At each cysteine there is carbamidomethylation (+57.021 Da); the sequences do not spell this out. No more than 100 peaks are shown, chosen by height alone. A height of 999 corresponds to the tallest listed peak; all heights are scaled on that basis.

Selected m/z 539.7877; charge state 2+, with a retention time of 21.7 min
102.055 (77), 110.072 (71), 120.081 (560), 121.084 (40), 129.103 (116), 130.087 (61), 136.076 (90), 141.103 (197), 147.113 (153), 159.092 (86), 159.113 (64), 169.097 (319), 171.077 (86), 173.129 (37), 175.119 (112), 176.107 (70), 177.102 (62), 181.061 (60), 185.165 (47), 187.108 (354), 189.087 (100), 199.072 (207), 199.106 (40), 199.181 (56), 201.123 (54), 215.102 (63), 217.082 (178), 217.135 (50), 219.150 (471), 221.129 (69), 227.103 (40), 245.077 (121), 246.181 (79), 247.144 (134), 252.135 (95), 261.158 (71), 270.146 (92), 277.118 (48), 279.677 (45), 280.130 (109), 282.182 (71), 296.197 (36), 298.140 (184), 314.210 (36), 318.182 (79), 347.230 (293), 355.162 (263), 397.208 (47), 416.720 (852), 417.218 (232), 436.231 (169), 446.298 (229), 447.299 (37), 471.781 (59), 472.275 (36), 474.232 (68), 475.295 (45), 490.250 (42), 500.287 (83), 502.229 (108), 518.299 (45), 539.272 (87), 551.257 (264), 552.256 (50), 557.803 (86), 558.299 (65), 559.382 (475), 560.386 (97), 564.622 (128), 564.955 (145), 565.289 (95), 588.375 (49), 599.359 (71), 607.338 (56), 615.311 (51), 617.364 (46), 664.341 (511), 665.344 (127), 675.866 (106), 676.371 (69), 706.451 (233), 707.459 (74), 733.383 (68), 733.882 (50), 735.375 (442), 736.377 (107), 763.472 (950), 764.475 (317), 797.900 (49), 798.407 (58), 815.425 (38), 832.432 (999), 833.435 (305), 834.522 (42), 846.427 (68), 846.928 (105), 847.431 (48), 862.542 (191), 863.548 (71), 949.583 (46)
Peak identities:
  175.119 y1
  436.231 y3
  551.257 y4
  664.341 y5
  735.375 y6
  832.432 y7
  416.720 y7^2+
  490.250 y8^2+
  247.144 b2
  219.150 a2
  282.182 int. PAI
  397.208 int. PAID
  120.081 F immonium
  121.084 F immonium 13C
  417.218 y7^2+ 13C
  552.256 y4 13C
  665.344 y5 13C
  736.377 y6 13C
Top candidate: VFPAIDFNR 99%
Formula: C51H75N13O13; Error: +0.1 ppm; Explained intensity: 36%; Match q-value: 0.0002; Species: Vibrio cholerae
Likely co-fragmented peptide: ESVGFLVTVK (2+, m/z 539.81): y1 147.113, b2 217.082, y2 246.181, y3 347.230, y4 446.298, y5 559.382, y6 706.451, y7 763.472, b8 833.435, y8 862.542

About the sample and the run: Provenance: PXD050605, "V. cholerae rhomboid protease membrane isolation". The analysed material came from Vibrio cholerae O1 biovar El Tor str. N16961. Experimental condition: strain: N16961; material: membrane fraction; fraction: gel band 10. Digestion enzyme: trypsin. Spectrometer: Orbitrap Fusion Lumos.